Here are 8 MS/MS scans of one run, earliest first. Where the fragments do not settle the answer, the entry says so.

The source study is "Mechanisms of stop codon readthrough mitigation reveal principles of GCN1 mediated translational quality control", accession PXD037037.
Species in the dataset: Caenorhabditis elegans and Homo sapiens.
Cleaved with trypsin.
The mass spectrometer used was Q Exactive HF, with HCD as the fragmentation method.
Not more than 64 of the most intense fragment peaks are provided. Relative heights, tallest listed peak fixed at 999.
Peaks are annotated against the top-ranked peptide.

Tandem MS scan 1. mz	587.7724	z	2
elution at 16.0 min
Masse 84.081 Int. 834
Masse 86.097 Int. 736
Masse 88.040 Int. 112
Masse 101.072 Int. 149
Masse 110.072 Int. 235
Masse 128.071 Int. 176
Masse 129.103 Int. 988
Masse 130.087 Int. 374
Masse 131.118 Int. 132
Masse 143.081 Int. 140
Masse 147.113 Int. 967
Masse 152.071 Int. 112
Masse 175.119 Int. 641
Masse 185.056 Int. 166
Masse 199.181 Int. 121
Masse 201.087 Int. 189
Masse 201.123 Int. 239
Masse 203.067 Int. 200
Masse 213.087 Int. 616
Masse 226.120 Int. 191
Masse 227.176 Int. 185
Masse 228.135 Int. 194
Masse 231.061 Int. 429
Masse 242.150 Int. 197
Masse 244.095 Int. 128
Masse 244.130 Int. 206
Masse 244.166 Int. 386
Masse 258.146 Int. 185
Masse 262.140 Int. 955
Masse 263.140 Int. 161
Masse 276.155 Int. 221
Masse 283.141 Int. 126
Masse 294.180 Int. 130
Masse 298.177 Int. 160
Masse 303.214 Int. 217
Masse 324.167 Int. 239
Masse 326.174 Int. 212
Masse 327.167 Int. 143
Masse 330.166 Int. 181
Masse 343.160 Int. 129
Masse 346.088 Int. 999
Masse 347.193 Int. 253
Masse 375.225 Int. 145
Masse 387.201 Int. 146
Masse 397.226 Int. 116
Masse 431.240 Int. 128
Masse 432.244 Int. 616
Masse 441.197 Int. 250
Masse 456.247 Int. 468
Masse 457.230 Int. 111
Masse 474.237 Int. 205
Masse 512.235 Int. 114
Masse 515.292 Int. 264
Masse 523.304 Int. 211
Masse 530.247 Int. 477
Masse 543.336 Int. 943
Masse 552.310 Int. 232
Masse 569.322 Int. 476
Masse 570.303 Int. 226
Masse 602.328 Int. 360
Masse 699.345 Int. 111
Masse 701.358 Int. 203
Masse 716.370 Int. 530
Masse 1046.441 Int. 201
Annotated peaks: no ion series assigned
Ranked matches: not identified
Neutral mass: 1173.530 Da

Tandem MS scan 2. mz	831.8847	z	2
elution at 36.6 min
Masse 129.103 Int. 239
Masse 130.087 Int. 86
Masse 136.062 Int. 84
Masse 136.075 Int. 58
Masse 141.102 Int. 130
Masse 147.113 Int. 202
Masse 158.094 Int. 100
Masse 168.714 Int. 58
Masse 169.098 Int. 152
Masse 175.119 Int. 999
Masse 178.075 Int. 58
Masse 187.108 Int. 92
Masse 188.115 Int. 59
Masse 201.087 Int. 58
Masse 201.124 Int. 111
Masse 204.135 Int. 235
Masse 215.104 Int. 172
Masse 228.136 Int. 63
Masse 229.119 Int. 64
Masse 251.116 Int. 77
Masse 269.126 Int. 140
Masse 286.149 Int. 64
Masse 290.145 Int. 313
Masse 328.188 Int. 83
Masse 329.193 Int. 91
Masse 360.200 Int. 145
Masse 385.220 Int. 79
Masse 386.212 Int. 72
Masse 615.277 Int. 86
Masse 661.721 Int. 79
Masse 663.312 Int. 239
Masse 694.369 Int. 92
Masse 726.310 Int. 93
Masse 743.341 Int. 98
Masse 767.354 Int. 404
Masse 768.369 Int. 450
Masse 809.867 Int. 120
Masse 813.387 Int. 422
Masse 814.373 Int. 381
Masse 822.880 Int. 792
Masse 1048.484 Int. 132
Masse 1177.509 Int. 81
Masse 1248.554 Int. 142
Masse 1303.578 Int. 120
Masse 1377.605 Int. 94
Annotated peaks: 175.12 [y1], 360.20 [y3], 1048.48 [y9], 1177.51 [y10], 1248.55 [y11], 1377.61 [y12], 767.35 [y13 2+], 286.15 [b2], 615.28 [b5], 1303.58 [b11], 158.09 [y1-NH3], 269.13 [b2-NH3], 822.88 [p-H2O 2+], 201.09 [int(EA)]
Ranked matches:
1. EREAESTEELENAR (0.90)
Theoretical neutral mass: 1661.7493 Da
Mass error: +3.4 ppm
Intensity explained: 42%
Neutral mass: 1661.755 Da

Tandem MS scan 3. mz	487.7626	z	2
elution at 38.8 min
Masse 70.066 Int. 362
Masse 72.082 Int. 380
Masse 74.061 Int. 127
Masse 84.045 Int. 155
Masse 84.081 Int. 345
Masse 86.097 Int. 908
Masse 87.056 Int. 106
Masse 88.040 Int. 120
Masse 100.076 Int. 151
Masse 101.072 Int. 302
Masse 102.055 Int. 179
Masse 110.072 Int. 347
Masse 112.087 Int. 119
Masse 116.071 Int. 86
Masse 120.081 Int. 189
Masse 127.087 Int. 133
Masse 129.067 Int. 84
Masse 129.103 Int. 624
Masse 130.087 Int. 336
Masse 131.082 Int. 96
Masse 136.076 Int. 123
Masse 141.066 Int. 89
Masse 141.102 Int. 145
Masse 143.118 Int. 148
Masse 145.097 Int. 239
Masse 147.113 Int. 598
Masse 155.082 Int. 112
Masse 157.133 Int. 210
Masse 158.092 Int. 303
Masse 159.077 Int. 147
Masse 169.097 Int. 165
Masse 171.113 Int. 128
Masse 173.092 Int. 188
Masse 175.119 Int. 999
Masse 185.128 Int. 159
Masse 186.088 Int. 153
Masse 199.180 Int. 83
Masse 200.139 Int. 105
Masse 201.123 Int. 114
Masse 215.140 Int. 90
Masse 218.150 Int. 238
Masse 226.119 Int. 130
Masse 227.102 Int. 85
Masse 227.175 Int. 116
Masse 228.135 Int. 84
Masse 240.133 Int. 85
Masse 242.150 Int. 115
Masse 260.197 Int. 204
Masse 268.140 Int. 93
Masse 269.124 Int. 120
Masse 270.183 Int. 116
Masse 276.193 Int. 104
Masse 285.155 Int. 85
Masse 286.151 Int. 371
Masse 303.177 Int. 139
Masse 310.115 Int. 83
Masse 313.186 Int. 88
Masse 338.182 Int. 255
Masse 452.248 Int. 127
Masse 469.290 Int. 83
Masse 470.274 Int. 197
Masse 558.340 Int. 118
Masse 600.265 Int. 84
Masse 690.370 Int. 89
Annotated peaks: 147.11 [y1], 690.37 [y6], 186.09 [b2], 285.16 [b3], 129.10 [y1-H2O], 130.09 [y1-NH3], 87.06 [a1], 158.09 [a2], 72.08 [V immonium], 74.06 [T immonium], 84.05 [E-H2O immonium], 84.08 [K-NH3 immonium], 88.04 [D immonium], 102.06 [E immonium]
Ranked matches:
1. NAVVEVTDK (0.90)
Theoretical neutral mass: 973.5080 Da
Mass error: +2.7 ppm
Intensity explained: 28%
Neutral mass: 973.511 Da

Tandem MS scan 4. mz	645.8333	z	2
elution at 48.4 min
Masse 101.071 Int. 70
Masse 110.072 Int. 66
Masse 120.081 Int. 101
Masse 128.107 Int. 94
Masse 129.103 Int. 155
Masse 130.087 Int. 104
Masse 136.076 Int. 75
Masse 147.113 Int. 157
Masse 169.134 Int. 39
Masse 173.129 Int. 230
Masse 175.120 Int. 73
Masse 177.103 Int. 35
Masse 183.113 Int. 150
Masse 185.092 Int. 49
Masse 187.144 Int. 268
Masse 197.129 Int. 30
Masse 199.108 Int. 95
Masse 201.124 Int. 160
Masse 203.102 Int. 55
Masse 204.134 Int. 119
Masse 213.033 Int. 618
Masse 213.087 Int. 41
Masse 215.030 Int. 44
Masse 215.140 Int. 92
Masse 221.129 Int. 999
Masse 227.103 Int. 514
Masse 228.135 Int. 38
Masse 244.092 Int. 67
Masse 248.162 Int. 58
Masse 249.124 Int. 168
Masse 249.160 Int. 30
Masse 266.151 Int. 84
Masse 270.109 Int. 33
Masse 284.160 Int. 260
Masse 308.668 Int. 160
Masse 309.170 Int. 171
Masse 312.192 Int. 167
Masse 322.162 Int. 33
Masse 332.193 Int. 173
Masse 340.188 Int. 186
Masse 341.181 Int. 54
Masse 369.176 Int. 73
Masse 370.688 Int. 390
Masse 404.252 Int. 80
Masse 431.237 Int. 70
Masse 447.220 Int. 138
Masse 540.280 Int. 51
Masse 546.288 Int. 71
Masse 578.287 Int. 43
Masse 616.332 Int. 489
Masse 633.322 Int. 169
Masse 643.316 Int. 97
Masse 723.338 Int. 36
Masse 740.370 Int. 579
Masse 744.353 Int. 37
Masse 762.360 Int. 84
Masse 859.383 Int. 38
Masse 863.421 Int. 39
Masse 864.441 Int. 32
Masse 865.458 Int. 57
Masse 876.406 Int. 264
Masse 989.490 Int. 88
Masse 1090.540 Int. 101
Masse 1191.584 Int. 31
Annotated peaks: 147.11 [y1], 204.13 [y2], 332.19 [y4], 447.22 [y5], 546.29 [y6], 633.32 [y7], 762.36 [y8], 876.41 [y9], 989.49 [y10], 1090.54 [y11], 1191.58 [y12], 201.12 [b2], 129.10 [y1-H2O], 130.09 [y1-NH3], 744.35 [y8-H2O], 859.38 [y9-NH3], 183.11 [b2-H2O], 284.16 [b3-H2O], 173.13 [a2], 244.09 [int(DGA)]
Ranked matches:
1. VTTLNESVDGAGK (0.99)
Theoretical neutral mass: 1289.6463 Da
Mass error: +4.4 ppm
Intensity explained: 28%
Neutral mass: 1289.652 Da

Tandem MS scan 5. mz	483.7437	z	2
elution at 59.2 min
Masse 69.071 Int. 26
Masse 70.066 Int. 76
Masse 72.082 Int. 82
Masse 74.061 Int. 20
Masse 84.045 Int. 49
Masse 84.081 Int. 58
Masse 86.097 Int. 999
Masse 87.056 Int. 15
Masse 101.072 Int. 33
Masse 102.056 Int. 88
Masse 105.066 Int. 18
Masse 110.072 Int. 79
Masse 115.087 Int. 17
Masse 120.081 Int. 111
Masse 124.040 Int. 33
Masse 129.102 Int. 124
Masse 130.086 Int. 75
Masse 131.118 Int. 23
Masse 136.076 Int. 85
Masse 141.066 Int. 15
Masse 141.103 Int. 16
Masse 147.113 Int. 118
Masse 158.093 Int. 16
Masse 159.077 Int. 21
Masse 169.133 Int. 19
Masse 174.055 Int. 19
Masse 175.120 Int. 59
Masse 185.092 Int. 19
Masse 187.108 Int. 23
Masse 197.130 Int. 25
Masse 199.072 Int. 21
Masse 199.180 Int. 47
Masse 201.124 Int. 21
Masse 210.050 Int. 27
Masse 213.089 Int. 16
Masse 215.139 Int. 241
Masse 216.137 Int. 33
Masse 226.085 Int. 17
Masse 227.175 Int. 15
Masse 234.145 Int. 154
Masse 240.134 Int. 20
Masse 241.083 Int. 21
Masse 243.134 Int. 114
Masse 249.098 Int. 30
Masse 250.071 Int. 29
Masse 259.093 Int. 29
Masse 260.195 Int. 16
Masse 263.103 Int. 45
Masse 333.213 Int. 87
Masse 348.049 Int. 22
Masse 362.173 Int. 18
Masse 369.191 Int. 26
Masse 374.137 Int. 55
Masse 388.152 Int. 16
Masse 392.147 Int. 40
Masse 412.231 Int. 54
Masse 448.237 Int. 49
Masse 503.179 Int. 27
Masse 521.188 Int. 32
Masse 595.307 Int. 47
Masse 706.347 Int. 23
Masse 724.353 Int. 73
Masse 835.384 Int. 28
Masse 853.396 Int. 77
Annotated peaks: 147.11 [y1], 234.15 [y2], 333.21 [y3], 448.24 [y4], 595.31 [y5], 724.35 [y6], 853.40 [y7], 243.13 [b2], 129.10 [y1-H2O], 130.09 [y1-NH3], 216.14 [y2-H2O], 706.35 [y6-H2O], 835.38 [y7-H2O], 215.14 [a2], 187.11 [int(VS)], 241.08 [int(EE-H2O)], 259.09 [int(EE)], 263.10 [int(FD)], 362.17 [int(FDV)], 374.14 [int(EFD-H2O)], 392.15 [int(EFD)], 521.19 [int(EEFD)], 72.08 [V immonium], 84.05 [E-H2O immonium], 84.08 [K-NH3 immonium], 86.10 [L/I immonium], 102.06 [E immonium], 120.08 [F immonium]
Ranked matches:
1. IEEFDVSK (0.99)
Theoretical neutral mass: 965.4706 Da
Mass error: +2.3 ppm
Intensity explained: 74%
Neutral mass: 965.473 Da

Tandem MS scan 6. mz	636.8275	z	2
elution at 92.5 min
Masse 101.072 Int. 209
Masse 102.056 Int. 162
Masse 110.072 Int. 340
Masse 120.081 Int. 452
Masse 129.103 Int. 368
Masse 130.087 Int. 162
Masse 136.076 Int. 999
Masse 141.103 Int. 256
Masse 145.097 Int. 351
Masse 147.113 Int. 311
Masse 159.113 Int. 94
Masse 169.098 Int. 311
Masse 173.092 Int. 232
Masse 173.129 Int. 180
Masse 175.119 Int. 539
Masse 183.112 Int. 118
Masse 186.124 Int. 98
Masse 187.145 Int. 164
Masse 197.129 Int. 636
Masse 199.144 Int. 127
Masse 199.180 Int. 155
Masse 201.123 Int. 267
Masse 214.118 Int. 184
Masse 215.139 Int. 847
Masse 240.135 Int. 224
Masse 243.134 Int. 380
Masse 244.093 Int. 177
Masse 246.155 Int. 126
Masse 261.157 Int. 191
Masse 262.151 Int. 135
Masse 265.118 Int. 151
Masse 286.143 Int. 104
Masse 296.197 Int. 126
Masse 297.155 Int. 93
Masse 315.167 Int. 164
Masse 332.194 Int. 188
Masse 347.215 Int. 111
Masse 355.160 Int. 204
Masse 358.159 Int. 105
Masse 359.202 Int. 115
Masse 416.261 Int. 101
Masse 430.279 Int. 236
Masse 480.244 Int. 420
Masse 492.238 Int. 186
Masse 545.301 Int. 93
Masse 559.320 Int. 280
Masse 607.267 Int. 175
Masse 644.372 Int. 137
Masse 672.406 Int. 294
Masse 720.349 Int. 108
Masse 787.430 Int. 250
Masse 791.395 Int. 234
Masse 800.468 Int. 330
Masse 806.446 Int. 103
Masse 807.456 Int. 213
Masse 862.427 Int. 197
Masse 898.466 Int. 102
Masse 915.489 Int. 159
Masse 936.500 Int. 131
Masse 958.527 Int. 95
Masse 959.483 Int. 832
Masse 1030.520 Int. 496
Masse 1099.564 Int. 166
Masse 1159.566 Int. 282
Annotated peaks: 175.12 [y1], 246.16 [y2], 430.28 [y4], 559.32 [y5], 672.41 [y6], 787.43 [y7], 915.49 [y8], 1030.52 [y9], 1159.57 [y10], 243.13 [b2], 358.16 [b3], 898.47 [y8-NH3], 215.14 [a2], 101.07 [Q immonium], 102.06 [E immonium]
Ranked matches:
1. IEDQDLEALAR (0.99)
Theoretical neutral mass: 1271.6357 Da
Mass error: +3.7 ppm
Intensity explained: 28%
Neutral mass: 1271.640 Da
Probably co-isolated: ITVPAALDTESR, charge 2, m/z 636.85; its peaks: 262.15 [y2], 492.24 [y4], 607.27 [y5], 720.35 [y6], 791.40 [y7], 862.43 [y8], 959.48 [y9]

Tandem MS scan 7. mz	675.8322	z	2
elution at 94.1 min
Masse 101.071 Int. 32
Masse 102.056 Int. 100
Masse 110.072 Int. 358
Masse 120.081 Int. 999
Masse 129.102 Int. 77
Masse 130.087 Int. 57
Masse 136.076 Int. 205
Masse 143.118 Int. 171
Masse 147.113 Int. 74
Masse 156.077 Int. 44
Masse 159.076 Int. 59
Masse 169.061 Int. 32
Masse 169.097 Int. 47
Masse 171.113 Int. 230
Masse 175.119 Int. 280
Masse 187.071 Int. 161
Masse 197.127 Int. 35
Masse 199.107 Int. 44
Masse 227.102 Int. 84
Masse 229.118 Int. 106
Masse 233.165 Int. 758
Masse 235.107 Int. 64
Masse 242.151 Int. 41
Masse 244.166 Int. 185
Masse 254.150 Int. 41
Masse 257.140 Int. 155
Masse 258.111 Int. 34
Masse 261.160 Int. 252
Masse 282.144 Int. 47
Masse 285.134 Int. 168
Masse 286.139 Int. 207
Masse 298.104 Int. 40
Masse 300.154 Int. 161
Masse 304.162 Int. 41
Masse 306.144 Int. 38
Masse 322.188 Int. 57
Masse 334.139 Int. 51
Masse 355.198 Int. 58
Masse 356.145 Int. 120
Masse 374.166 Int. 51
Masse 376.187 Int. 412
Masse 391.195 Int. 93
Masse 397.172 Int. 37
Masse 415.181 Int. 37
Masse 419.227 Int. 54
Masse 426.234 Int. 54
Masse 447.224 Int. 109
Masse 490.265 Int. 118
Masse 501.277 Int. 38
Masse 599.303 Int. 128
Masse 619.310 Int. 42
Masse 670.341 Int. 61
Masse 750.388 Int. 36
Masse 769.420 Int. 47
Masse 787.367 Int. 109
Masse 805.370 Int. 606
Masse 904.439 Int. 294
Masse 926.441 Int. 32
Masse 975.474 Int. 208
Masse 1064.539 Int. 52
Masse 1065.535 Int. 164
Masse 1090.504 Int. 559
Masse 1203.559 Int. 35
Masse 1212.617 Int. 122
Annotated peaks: 175.12 [y1], 304.16 [y2], 391.20 [y3], 490.27 [y4], 619.31 [y5], 805.37 [y7], 904.44 [y8], 975.47 [y9], 1090.50 [y10], 261.16 [b2], 376.19 [b3], 447.22 [b4], 374.17 [y3-NH3], 787.37 [y7-H2O], 233.17 [a2], 419.23 [a4], 143.12 [int(AV-CO)], 159.08 [int(DA-CO)], 171.11 [int(AV)], 187.07 [int(DA)], 229.12 [int(LD)], 286.14 [int(DAV)], 300.15 [int(LDA)], 415.18 [int(DAVE)], 102.06 [E immonium], 120.08 [F immonium]
Ranked matches:
1. FLDAVEGEVSER (0.99)
Theoretical neutral mass: 1349.6463 Da
Mass error: +2.6 ppm
Intensity explained: 67%
Neutral mass: 1349.650 Da

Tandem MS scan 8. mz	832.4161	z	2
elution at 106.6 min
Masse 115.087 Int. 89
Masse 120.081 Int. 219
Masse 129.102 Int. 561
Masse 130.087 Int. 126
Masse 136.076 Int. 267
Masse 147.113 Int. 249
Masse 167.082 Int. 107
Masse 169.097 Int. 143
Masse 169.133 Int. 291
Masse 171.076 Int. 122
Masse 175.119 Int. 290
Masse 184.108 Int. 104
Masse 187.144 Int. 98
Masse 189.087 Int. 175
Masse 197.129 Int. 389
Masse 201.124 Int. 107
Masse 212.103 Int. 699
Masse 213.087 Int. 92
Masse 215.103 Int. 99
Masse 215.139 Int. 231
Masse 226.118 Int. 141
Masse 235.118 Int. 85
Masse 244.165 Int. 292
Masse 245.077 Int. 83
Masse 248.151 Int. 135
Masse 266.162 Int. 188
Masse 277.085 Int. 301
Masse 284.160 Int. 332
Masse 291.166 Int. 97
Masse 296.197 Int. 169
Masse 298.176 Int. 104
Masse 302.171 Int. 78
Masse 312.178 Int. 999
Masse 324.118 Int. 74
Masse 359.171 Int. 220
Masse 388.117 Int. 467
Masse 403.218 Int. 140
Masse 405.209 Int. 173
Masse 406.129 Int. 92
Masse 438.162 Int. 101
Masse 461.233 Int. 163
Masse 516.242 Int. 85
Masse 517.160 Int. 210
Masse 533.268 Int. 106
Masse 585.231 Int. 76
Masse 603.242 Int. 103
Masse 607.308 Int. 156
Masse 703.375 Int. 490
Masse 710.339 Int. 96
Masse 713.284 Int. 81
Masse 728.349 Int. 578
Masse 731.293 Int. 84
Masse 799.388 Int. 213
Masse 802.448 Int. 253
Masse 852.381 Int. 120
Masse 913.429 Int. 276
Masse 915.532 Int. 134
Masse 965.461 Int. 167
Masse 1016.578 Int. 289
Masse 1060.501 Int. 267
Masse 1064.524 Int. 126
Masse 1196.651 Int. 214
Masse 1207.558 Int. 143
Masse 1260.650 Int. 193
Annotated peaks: 147.11 [y1], 291.17 [y3], 405.21 [y4], 533.27 [y5], 703.38 [y7], 802.45 [y8], 915.53 [y9], 1016.58 [y10], 406.13 [b3], 129.10 [y1-H2O], 130.09 [y1-NH3], 516.24 [y5-NH3], 388.12 [b3-H2O], 517.16 [b4-H2O], 731.29 [b6-H2O]
Ranked matches:
1. EEM[Oxidation]ELTLVGLQNSGK (0.99)
Theoretical neutral mass: 1662.8135 Da
Mass error: +2.5 ppm
Intensity explained: 26%
Neutral mass: 1662.818 Da